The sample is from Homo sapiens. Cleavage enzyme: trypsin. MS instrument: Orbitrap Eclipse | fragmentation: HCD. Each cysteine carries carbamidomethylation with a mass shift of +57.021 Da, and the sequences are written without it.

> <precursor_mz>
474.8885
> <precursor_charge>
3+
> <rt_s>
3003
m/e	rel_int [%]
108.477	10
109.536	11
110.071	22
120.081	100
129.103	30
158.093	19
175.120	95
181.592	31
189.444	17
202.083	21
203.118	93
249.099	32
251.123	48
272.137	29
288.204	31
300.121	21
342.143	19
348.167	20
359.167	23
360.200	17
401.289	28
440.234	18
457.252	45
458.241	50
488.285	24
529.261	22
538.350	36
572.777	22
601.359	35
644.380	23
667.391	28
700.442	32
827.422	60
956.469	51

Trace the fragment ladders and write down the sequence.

Precursor m/z 474.8885 at 3+ works out to 1421.644 Da neutral mass.

y series read C-terminus first; origin at water plus a proton (19.018):
y1 175.120: +156.102 = R
y2 288.204: +113.084 = L/I
y3 401.289: +113.085 = L/I
y4 538.350: +137.061 = H
y5 667.391: +129.041 = E
y6 827.422: +160.031 = C(+57.02)
y7 956.469: +129.047 = E
From the end of the y ladder to the whole peptide (MH+): 466.18 = a stretch of undetermined residues

Combined: {466.18}ECEHLLR. These steps give only the mass of each gap. Mass does not tell L from I, so L stands for either.

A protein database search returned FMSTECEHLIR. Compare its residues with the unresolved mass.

466.18 Da is FMST, whose residues add up to 466.189.
The peptide's calculated mass is 1421.643 Da.

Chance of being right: 0.99
What each peak is:
H immonium 110.071
F immonium 120.081
y1-NH3 158.093
y1 175.120
a2 251.123
y2 288.204
y3 401.289
y8++ 529.261
y4 538.350
y9++ 572.777
y5 667.391
y6 827.422
y7 956.469